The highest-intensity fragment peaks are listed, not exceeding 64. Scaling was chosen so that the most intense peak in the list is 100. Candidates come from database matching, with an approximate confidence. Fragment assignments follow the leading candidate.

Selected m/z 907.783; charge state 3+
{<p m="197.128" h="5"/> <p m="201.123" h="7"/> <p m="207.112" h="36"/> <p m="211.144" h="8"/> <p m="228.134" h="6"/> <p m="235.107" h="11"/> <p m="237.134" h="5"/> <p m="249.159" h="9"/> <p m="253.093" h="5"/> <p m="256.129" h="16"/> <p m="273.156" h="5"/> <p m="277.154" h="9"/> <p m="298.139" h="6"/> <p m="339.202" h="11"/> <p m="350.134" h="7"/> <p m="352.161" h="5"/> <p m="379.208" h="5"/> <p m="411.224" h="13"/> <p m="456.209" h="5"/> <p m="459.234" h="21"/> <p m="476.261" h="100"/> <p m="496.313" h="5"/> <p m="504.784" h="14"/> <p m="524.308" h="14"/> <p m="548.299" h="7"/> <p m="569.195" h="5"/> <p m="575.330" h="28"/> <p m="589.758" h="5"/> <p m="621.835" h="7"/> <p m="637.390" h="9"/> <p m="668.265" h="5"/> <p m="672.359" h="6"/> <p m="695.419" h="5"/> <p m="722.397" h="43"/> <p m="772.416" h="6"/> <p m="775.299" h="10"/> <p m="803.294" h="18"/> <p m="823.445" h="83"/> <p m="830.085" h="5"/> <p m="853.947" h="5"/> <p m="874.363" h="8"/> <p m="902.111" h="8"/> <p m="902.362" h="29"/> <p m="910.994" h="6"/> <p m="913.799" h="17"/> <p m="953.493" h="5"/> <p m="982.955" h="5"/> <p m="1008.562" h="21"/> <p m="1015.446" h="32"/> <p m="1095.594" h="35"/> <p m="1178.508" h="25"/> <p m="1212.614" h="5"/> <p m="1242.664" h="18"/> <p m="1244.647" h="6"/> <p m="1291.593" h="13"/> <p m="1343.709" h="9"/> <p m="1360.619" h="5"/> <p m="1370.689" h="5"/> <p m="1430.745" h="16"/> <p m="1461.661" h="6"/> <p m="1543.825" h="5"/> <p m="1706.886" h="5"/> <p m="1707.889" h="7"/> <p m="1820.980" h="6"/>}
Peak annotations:
476.261	y4
823.445	y7
722.397	y6
207.112	a2
1095.594	y9
1015.446	b9
902.362	b8
575.330	y5
1178.508	b10
1008.562	y8
459.234	y4-NH3
1242.664	y10
803.294	b7
1430.745	y12
504.784	y8 2+
1291.593	b11
235.107	b2
775.299	a7
1343.709	y11
249.159	IY-CO internal
277.154	IY internal
902.111	precursor-NH3 3+
874.363	a8
1707.889	y14 isotope
350.134	b3
201.123	LS internal
621.835	y10 2+
548.299	y9 2+
672.359	y11 2+
772.416	y13 2+
1461.661	b13-H2O
237.134	HV internal
197.128	VP internal
352.161	DHV internal
1360.619	b12-H2O
253.093	DH internal
273.156	SK(cam) internal
853.947	y14 2+
379.208	y3
1543.825	y13
589.758	b10 2+
1706.886	y14
Candidate peptides:
1. SFDNSDHVIYLSTFSK(cam)TFVPGFR [fairly high]
Modified residues: carbamidomethylation on K16
Molecular formula: C126H181N31O37
Theoretical neutral mass: 2720.3235 Da
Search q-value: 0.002
Neutral mass: 2720.327 Da

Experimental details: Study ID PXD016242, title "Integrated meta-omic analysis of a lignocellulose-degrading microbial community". Conditions of this sample: organism: SEM1b microbial consortium (Ruminiclostridium thermocellum, Coprothermobacter proteolyticus, Methanothermobacter thermautotrophicus and others); material: cells from culture; medium: spruce cellulose medium; time: 13 h. Protein digestion was performed with trypsin. Instrument: Q Exactive, HCD.